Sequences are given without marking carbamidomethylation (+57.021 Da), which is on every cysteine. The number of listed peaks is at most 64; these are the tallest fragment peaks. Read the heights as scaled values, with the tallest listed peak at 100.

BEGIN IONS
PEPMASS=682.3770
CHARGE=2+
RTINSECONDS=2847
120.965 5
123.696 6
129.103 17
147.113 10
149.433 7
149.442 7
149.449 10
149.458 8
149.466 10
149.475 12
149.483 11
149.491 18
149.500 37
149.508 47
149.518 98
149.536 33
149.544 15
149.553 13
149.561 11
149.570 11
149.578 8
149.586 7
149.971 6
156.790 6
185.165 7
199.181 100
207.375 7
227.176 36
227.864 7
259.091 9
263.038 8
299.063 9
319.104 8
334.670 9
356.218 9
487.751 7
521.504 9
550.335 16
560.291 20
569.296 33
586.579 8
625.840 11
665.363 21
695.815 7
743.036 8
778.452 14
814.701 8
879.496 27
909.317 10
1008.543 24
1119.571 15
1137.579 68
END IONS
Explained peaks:
147.11,y1 +K
550.34,y4 +KFQ
665.36,y5 +D
778.45,y6 +I
879.50,y7 +T
1008.54,y8 +E
1137.58,y9 +E
569.30,y9(2+)
625.84,y10(2+) +I
227.18,b2 +LI
356.22,b3 +E
129.10,y1-H2O
1119.57,y9-H2O
560.29,y9-H2O(2+)
199.18,a2
259.09,internal EE
Putative peptide: LIEETIDKFQK
Conf.: 99%
Also possible: none close
Formula: C62H102N14O20
Calculated monoisotopic mass: 1362.7395 Da
Precursor error: -0.0 ppm
Explained intensity: 46%
Residues whose order the peaks leave open: K8-Q10

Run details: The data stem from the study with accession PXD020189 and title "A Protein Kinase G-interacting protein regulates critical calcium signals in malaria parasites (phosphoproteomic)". The sample originates from Plasmodium berghei ANKA. Experimental condition: strain: ANKA. Protein digestion was performed with trypsin. These spectra were measured on Orbitrap Fusion Lumos.